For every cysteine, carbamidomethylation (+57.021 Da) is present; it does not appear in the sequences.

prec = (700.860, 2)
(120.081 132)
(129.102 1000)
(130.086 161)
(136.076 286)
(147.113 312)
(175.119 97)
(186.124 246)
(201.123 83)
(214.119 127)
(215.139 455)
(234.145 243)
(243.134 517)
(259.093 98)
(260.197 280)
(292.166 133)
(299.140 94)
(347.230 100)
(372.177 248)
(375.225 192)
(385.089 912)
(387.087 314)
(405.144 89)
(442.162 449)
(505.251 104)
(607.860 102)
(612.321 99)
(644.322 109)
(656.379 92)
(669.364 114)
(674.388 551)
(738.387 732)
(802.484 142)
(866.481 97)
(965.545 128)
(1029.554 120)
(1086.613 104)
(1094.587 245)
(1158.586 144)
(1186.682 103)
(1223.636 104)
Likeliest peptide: IEEYKPM[Oxidation]FLSK
ID confidence: 0.99
PTMs: oxidation on M7
Formula: C65H101N13O19S
Monoisotopic mass: 1399.7057 Da
Neutral mass: 1399.705 Da
Stretches of unproven order: P6-F8
Ion assignments: 147.113 -> y1, 234.145 -> y2, 347.230 -> y3, 738.387 -> y6, 866.481 -> y7, 1029.554 -> y8, 1158.586 -> y9, 644.322 -> y10^2, 243.134 -> b2, 372.177 -> b3, 129.102 -> y1-18, 130.086 -> y1-17, 674.388 -> y6-64, 802.484 -> y7-64, 965.545 -> y8-64, 1094.587 -> y9-64, 1223.636 -> y10-64, 612.321 -> y10-64^2, 215.139 -> a2, 505.251 -> internal PM[Oxidation]FL, 120.081 -> imm. F, 136.076 -> imm. Y

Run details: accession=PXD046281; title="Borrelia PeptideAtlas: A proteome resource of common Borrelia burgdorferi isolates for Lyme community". The material is from Borreliella burgdorferi. The sample: run type: fraction series; strain: B31-5A4; extract: total proteome, high pH reversed-phase fractionation; fraction: fraction 5.